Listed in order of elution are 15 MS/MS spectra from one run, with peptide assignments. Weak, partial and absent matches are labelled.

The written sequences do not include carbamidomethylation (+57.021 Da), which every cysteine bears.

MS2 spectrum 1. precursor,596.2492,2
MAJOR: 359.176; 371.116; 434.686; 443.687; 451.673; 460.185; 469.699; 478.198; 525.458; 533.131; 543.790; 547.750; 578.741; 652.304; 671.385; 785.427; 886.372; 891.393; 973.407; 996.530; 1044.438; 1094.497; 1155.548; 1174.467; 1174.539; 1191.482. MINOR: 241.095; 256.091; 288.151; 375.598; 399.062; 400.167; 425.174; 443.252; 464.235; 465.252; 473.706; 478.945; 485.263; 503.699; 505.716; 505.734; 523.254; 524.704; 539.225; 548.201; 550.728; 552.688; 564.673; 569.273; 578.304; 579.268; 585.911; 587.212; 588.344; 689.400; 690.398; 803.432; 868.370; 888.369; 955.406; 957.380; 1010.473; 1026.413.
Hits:
#1 DGIHGATM(ox)SSAE 50%
Precursor neutral mass: 1190.484 Da
What each peak is:
400.17  b_8^2+
434.69  b_9-H2O^2+
443.69  b_9^2+
478.20  b_10-H2O^2+
652.30  b_7
868.37  b_9-H2O
886.37  b_9
955.41  b_10-H2O
973.41  b_10
1026.41  b_11-H2O
1044.44  b_11

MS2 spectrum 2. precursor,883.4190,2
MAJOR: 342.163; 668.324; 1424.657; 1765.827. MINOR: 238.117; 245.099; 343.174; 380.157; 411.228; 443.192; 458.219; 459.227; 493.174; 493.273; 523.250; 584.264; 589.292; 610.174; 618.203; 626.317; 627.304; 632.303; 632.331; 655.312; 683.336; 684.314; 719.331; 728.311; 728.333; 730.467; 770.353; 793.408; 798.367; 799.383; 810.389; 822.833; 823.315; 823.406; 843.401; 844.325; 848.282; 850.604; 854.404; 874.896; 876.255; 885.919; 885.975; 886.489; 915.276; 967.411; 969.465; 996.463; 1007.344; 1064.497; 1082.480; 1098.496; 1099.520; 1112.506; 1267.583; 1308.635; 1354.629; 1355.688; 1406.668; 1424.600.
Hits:
#1 SQELPAGSAQEPASAPPE 75%
Precursor neutral mass: 1764.823 Da
What each peak is:
342.16  y_3
458.22  b_4
626.32  b_6
668.32  y_7
683.34  b_7
770.35  b_8
823.41  b_9-H2O
874.90  p-NH3^2+
969.47  b_10
996.46  y_10
1098.50  b_11
1406.67  b_15-H2O
1424.66  b_15
1765.83  p

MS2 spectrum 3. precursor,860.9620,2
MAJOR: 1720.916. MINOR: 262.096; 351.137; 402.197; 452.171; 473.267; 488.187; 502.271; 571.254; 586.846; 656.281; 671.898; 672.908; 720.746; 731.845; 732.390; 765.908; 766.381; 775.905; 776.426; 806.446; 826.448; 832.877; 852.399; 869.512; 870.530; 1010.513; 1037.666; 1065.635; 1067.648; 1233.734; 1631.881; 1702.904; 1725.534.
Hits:
#1 VASGSVVLRPVPAHCTA 99%
PTMs: only the fixed ones
Formula: C74H125N23O22S
Organism: Caulobacter vibrioides
Precursor neutral mass: 1719.909 Da
What each peak is:
351.14  y_3
402.20  b_5
488.19  y_4
502.27  int(PVPAH)
656.28  y_6
732.39  y_14^2+
765.91  b_15^2+
775.91  y_15^2+
852.40  y_8
869.51  b_9
1065.64  b_11
1233.73  b_13
1631.88  b_16
1720.92  p

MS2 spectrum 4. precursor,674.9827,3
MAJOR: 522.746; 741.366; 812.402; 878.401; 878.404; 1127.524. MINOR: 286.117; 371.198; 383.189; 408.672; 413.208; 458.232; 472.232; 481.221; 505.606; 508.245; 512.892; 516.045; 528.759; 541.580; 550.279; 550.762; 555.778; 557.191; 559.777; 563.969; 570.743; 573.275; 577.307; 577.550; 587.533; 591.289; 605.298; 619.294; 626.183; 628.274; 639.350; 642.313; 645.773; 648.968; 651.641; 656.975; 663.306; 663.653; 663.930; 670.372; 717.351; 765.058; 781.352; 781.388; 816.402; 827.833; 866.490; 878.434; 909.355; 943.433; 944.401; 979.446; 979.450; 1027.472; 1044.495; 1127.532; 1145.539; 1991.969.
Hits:
#1 YGAAHGALAMTTPGDTSM(ox)VR 90%
PTMs: oxidation on M18
Formula: C84H135N25O29S2
Organism: Caulobacter vibrioides
Precursor neutral mass: 2021.926 Da
What each peak is:
472.23  b_10^2+
481.22  y_9-H2O^2+
508.25  y_4
522.75  b_11^2+
573.28  b_12^2+
591.29  y_5-H2O
628.27  b_7
717.35  y_7-CH4SO
741.37  b_8
781.35  y_7
812.40  b_9
878.40  y_8
943.43  b_10
979.45  y_9
1044.50  b_11
1127.53  b_12-H2O
1145.54  b_12

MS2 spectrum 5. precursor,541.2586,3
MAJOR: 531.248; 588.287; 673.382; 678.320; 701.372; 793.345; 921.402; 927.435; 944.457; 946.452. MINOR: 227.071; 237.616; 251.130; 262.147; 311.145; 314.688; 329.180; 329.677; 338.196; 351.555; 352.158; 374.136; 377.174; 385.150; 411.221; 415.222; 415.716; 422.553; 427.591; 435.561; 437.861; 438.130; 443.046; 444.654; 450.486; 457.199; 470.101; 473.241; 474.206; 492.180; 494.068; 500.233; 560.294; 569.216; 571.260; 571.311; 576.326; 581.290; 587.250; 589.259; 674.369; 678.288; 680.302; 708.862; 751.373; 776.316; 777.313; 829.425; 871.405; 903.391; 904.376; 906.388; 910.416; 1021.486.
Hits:
#1 GRPYNIQDFGPDSR 99%
PTMs: none
Formula: C70H104N22O23
Organism: Caulobacter vibrioides
Precursor neutral mass: 1620.754 Da
What each peak is:
237.62  y_4^2+
262.15  y_2
377.17  y_3
415.22  b_7^2+
457.20  y_4-NH3
531.25  y_5
560.29  a_5
571.26  b_5-NH3
588.29  b_5
678.32  y_6
701.37  b_6
776.32  y_7-NH3
793.35  y_7
829.43  b_7
903.39  y_8-H2O
904.38  y_8-NH3
921.40  y_8
927.44  b_8-NH3
944.46  b_8

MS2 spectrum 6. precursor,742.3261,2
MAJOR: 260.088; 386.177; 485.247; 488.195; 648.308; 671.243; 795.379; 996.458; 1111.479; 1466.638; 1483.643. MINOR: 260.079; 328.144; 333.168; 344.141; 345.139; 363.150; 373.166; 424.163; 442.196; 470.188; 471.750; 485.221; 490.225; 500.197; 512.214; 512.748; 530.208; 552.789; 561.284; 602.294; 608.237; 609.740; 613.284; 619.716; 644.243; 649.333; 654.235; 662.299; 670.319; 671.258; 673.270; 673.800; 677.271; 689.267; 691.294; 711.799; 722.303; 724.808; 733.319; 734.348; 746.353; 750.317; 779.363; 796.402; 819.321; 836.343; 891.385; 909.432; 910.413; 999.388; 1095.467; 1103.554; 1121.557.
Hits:
#1 SGDLDSNFYVNN(-nh3)R 35%
#2 SGDLDSNFYVN(-nh3)NR 35%
Positional isomers that this scan does not fully resolve.
Precursor neutral mass: 1482.638 Da
What each peak is (first sequence):
260.09  b_3
373.17  b_4
386.18  y_3
470.19  b_5-H2O
485.25  y_4
488.20  b_5
490.23  y_8-NH3^2+
512.21  int(SNFY)
648.31  y_5
671.26  b_7-H2O
689.27  b_7
733.32  p-H2O^2+
795.38  y_6
819.32  b_8-NH3
836.34  b_8
909.43  y_7
996.46  y_8
1111.48  y_9
1483.64  p

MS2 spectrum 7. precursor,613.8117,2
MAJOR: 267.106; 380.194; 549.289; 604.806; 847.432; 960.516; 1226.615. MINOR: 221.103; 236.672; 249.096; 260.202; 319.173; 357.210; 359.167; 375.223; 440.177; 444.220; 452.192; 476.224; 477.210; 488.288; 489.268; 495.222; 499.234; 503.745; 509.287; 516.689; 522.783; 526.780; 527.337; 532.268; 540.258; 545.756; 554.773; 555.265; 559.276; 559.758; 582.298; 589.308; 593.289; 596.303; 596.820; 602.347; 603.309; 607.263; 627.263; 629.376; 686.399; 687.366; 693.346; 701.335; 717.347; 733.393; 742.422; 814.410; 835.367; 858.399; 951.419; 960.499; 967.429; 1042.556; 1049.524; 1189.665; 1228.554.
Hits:
#1 EHLNMLNN(deam)LK 70%
#2 EHLNMLN(deam)NLK 30%
Positional isomers that this scan does not fully resolve.
Organism: Caulobacter vibrioides
Precursor neutral mass: 1225.609 Da
What each peak is (first sequence):
249.10  b_2-H2O
260.20  y_2
267.11  b_2
357.21  y_3-H2O
375.22  y_3
380.19  b_3
476.22  b_4-H2O
477.21  b_4-NH3
489.27  y_4
549.29  y_9^2+
602.35  y_5
604.81  p-H2O^2+
607.26  b_5-H2O
733.39  y_6
835.37  b_7-NH3
847.43  y_7
960.52  y_8
967.43  b_8
1226.62  p

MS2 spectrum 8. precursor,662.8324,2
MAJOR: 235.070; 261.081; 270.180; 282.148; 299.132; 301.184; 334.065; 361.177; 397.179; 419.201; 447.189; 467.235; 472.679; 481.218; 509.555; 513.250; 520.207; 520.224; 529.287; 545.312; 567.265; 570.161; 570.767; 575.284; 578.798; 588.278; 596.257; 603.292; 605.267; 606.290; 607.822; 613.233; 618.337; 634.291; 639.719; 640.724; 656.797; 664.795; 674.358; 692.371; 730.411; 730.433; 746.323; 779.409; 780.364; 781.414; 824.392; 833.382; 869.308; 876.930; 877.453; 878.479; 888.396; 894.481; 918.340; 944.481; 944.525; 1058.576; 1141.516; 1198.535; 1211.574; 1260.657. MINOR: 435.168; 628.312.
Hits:
#1 IADM(ox)VSFLAGER 99%
PTMs: oxidation on M4
Formula: C57H93N15O19S
Organism: Caulobacter vibrioides
Precursor neutral mass: 1323.650 Da
What each peak is:
282.15  b_3-H2O
361.18  y_3
447.19  b_4
513.25  y_9^2+
545.31  y_5
570.77  y_10^2+
606.29  y_11^2+
674.36  y_6-H2O
692.37  y_6
779.41  y_7
780.36  b_7
878.48  y_8
1211.57  y_11

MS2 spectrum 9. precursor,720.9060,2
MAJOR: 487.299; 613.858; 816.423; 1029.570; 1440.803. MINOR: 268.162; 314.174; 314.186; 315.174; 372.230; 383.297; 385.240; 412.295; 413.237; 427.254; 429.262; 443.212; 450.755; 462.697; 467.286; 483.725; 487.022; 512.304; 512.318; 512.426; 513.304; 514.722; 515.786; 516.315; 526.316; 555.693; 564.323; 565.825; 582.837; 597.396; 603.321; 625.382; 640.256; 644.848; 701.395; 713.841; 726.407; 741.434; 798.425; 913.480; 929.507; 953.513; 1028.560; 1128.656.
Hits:
#1 VDVVVLDVDPSKR 99%
PTMs: none
Formula: C63H109N17O21
Organism: Caulobacter vibrioides
Precursor neutral mass: 1439.797 Da
What each peak is:
314.17  b_3
372.23  y_3-H2O
413.24  b_4
427.25  int(VVLD)
443.21  int(LDVD)
487.30  y_4
512.30  b_5
564.32  y_10^2+
597.40  a_6
613.86  y_11^2+
625.38  b_6
701.40  y_6
798.43  y_7-H2O
816.42  y_7
929.51  y_8
1028.56  y_9
1440.80  p

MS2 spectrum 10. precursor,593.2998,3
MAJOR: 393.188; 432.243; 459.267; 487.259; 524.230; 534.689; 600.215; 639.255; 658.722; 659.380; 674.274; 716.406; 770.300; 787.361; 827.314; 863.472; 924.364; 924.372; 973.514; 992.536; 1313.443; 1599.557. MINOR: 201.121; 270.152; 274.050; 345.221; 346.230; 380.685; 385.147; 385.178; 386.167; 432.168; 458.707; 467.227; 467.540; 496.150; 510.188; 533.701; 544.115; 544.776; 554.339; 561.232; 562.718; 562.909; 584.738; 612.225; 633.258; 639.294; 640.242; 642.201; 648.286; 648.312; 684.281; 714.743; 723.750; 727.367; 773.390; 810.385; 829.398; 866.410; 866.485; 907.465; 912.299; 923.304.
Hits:
#1 SQ(deam)SQQNIQFGSLNIGR 50%
#2 SQSQ(deam)QNIQFGSLNIGR 35%
#3 SQSQQ(deam)NIQFGSLNIGR 5%
#4 SQSQQN(deam)IQFGSLNIGR 5%
Positional isomers that this scan does not fully resolve.
Organism: Caulobacter vibrioides
Precursor neutral mass: 1776.878 Da
What each peak is (first sequence):
345.22  y_3
432.17  b_4
432.24  y_8^2+
459.27  y_4
487.26  y_9-H2O^2+
659.38  y_6
674.27  b_6
716.41  y_7
787.36  b_7
863.47  y_8
973.51  y_9-H2O

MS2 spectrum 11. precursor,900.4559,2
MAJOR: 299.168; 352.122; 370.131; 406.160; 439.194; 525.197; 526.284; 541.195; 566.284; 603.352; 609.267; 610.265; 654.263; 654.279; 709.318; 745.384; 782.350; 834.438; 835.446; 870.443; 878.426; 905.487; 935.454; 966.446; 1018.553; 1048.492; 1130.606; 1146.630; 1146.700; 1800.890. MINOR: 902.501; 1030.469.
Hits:
#1 N(-nh3)NGTNGLQLAPYATVQR 20%
#2 NN(-nh3)GTNGLQLAPYATVQR 20%
Positional isomers that this scan does not fully resolve.
Precursor neutral mass: 1798.897 Da
What each peak is (first sequence):
299.17  int(GLQ)
352.12  b_4-H2O
370.13  b_4
541.20  b_6
654.28  b_7
782.35  b_8
834.44  y_7
835.45  y_7 M+1
905.49  y_8
966.45  b_10
1018.55  y_9
1146.63  y_10

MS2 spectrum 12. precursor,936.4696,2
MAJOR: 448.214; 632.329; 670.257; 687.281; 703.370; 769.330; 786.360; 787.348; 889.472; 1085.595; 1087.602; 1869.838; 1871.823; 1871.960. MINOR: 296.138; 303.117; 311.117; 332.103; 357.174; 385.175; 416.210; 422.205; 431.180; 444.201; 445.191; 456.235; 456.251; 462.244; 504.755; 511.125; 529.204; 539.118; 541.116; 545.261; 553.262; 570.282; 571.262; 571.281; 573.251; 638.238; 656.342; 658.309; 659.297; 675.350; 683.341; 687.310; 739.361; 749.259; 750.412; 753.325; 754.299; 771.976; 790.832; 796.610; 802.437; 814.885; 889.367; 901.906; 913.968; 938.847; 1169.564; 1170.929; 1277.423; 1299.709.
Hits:
#1 SEN(deam)LQDVPVSVAAISGER 75%
#2 SENLQ(deam)DVPVSVAAISGER 20%
Positional isomers that this scan does not fully resolve.
Organism: Caulobacter vibrioides
Precursor neutral mass: 1870.925 Da
What each peak is (first sequence):
332.10  b_3
357.17  int(N(deam)LQ)
431.18  y_4-NH3
445.19  b_4
448.21  y_4
573.25  b_5
632.33  y_6
670.26  b_6-H2O
703.37  y_7
769.33  b_7-H2O
787.35  b_7
802.44  y_8
889.47  y_9
1085.60  y_11
1169.56  b_11

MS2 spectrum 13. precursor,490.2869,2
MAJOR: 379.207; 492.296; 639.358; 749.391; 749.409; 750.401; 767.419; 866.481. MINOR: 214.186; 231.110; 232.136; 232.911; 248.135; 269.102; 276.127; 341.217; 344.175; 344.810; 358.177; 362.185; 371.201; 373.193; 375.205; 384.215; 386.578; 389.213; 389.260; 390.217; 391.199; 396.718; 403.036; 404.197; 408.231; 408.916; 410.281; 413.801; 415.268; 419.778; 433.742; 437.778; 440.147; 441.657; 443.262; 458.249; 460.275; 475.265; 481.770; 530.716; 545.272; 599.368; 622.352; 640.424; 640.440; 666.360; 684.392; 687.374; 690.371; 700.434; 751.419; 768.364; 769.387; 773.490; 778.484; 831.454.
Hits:
#1 LVQFIFGR 99%
PTMs: none
Formula: C48H74N12O10
Organism: Caulobacter vibrioides
Precursor neutral mass: 978.559 Da
What each peak is:
232.14  y_2
341.22  b_3
362.19  y_3-NH3
379.21  y_3
384.22  y_6^2+
433.74  y_7^2+
475.27  y_4-NH3
481.77  p-NH3^2+
492.30  y_4
639.36  y_5
750.40  y_6-NH3
767.42  y_6
866.48  y_7

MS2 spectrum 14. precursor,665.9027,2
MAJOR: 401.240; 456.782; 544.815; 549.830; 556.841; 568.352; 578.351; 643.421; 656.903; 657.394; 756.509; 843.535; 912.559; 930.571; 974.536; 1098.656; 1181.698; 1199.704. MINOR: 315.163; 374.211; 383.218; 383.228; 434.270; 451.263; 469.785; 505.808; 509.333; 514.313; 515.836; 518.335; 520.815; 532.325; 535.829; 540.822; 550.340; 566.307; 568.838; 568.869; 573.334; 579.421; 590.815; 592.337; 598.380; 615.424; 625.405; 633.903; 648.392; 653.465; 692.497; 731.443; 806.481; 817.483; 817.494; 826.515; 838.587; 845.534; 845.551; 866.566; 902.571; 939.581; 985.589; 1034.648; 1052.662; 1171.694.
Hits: unknown
Precursor neutral mass: 1329.791 Da

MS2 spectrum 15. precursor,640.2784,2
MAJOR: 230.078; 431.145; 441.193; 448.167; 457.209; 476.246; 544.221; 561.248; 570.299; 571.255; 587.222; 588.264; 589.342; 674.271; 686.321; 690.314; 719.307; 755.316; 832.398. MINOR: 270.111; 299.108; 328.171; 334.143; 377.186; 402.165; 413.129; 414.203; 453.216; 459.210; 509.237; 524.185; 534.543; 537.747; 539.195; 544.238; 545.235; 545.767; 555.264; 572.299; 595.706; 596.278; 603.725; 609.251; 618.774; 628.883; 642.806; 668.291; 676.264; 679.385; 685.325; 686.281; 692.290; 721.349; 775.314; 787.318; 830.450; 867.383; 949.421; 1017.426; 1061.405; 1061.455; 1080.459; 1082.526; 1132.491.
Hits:
#1 FDPVEMIDNAE 98%
PTMs: none
Formula: C55H82N12O21S
Organism: Caulobacter vibrioides
Precursor neutral mass: 1278.542 Da
What each peak is:
431.15  y_4-NH3
441.19  int(DPVE)
448.17  y_4
457.21  int(PVEM)
544.22  y_5-NH3
561.25  y_5
588.26  b_5
674.27  y_6-H2O
685.33  int(PVEMID)
692.29  y_6
719.31  b_6
832.40  b_7
1061.46  b_9
1132.49  b_10

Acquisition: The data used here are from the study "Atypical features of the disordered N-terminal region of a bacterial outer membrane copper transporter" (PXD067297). Derived from Caulobacter vibrioides NA1000. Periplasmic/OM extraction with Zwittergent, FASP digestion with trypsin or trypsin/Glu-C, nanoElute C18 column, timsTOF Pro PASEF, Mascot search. Protease for the digest: trypsin. The instrument used was timsTOF Pro.